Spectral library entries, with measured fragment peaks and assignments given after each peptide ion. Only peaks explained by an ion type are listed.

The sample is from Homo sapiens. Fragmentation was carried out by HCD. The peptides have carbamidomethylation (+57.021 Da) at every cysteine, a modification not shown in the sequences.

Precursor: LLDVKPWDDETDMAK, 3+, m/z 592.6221
x=129.102, height=100, annotation=y1-H2O
x=1207.494, height=78, annotation=y10
x=199.181, height=54, annotation=a2
x=604.251, height=15, annotation=y10++
x=668.298, height=12, annotation=y11++
x=924.361, height=11, annotation=y8
x=227.176, height=11, annotation=b2
x=147.113, height=10, annotation=y1
x=1110.442, height=9, annotation=y9
x=775.345, height=7, annotation=y13++
x=809.335, height=7, annotation=y7
x=565.264, height=6, annotation=y5
x=130.086, height=6, annotation=y1-NH3
x=694.309, height=6, annotation=y6
x=102.055, height=6, annotation=E immonium
x=218.150, height=6, annotation=y2
x=1189.487, height=6, annotation=y10-H2O
x=349.191, height=5, annotation=y3
x=514.193, height=5, annotation=int PWDD
x=832.388, height=4, annotation=y14++ iso1
x=831.886, height=4, annotation=y14++
Match confidence: confident

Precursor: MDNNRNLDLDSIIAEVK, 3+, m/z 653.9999
x=559.347, height=100, annotation=y5
x=874.490, height=81, annotation=y8
x=973.415, height=72, annotation=b8
x=104.053, height=70, annotation=M immonium
x=759.461, height=62, annotation=y7
x=446.262, height=51, annotation=y4
x=487.212, height=50, annotation=b8++
x=246.182, height=44, annotation=y2
x=914.976, height=42, annotation=y16++
x=201.124, height=39, annotation=int SI
x=173.129, height=34, annotation=int SI-CO
x=247.075, height=30, annotation=b2
x=229.118, height=27, annotation=int LD
x=987.574, height=26, annotation=y9
x=147.113, height=26, annotation=y1
x=745.298, height=25, annotation=b6
x=129.102, height=21, annotation=y1-H2O
x=375.226, height=19, annotation=y3
x=478.700, height=19, annotation=b8-NH3++
x=314.171, height=17, annotation=int IAE
x=857.459, height=17, annotation=y15++
x=601.263, height=16, annotation=b10++
x=219.079, height=15, annotation=a2
x=298.140, height=14, annotation=int LDS-H2O
x=858.388, height=14, annotation=b7
x=1270.541, height=12, annotation=b11-H2O
x=316.150, height=12, annotation=int LDS
x=906.465, height=12, annotation=y16-NH3++
x=592.757, height=12, annotation=b10-NH3++
x=373.155, height=12, annotation=b6++
x=357.212, height=11, annotation=y3-H2O
x=130.087, height=10, annotation=y1-NH3
x=201.086, height=8, annotation=int AE
Match confidence: confident

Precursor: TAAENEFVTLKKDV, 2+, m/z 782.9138
x=173.092, height=100, annotation=b2
x=145.097, height=74, annotation=a2
x=244.129, height=37, annotation=b3
x=361.208, height=35, annotation=y3
x=489.303, height=32, annotation=y4
x=201.087, height=24, annotation=int AE
x=703.433, height=23, annotation=y6
x=244.092, height=22, annotation=int EN
x=120.081, height=21, annotation=F immonium
x=257.197, height=20, annotation=int KK
x=242.186, height=16, annotation=int LK
x=226.118, height=15, annotation=b3-H2O
x=173.128, height=12, annotation=int VT-CO
x=391.160, height=12, annotation=int NEF
x=949.573, height=12, annotation=y8
x=226.083, height=12, annotation=int EN-H2O
x=802.503, height=11, annotation=y7
x=102.056, height=11, annotation=E immonium
x=155.082, height=10, annotation=b2-H2O
x=315.130, height=10, annotation=int AEN
x=201.123, height=10, annotation=int VT
x=602.388, height=9, annotation=y5
x=348.192, height=9, annotation=int FVT
x=470.188, height=8, annotation=b5-NH3
x=599.232, height=8, annotation=b6-NH3
x=330.181, height=7, annotation=int FVT-H2O
x=444.172, height=7, annotation=int AENE
x=616.257, height=7, annotation=b6
x=216.098, height=7, annotation=int EN-CO
x=277.118, height=6, annotation=int EF
x=685.419, height=6, annotation=y6-H2O
x=115.087, height=6, annotation=int AA-CO
x=343.234, height=6, annotation=int TLK
x=143.082, height=6, annotation=int AA
x=373.171, height=5, annotation=b4
x=1078.623, height=5, annotation=y9
x=247.144, height=5, annotation=int FV
Match confidence: confident

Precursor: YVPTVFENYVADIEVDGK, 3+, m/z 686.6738
x=136.075, height=100, annotation=Y immonium
x=235.144, height=45, annotation=a2
x=846.418, height=31, annotation=y8
x=204.134, height=22, annotation=y2
x=319.160, height=20, annotation=y3
x=120.081, height=18, annotation=F immonium
x=129.102, height=16, annotation=y1-H2O
x=181.097, height=14, annotation=int PT-H2O
x=418.228, height=14, annotation=y4
x=547.272, height=13, annotation=y5
x=660.354, height=13, annotation=y6
x=775.380, height=12, annotation=y7
x=280.165, height=12, annotation=int VPT-H2O
x=688.327, height=12, annotation=int PTVFEN
x=186.123, height=10, annotation=y2-H2O
x=201.123, height=10, annotation=int TV
x=263.138, height=10, annotation=b2
x=298.176, height=9, annotation=int VPT
x=199.107, height=9, annotation=int PT
x=277.117, height=8, annotation=int FE
x=171.112, height=8, annotation=int VA
x=429.196, height=8, annotation=int ADIE
x=574.285, height=7, annotation=int PTVFE
x=945.487, height=7, annotation=y9
x=445.245, height=6, annotation=int PTVF
x=300.154, height=6, annotation=int ADI
x=229.118, height=5, annotation=int DI
x=529.263, height=5, annotation=y5-H2O
x=243.135, height=5, annotation=int IE
x=391.159, height=5, annotation=int FEN
x=358.160, height=5, annotation=int DIE
x=183.113, height=4, annotation=int TV-H2O
x=147.113, height=4, annotation=y1
x=102.055, height=4, annotation=E immonium
x=554.221, height=4, annotation=int FENY
Match confidence: confident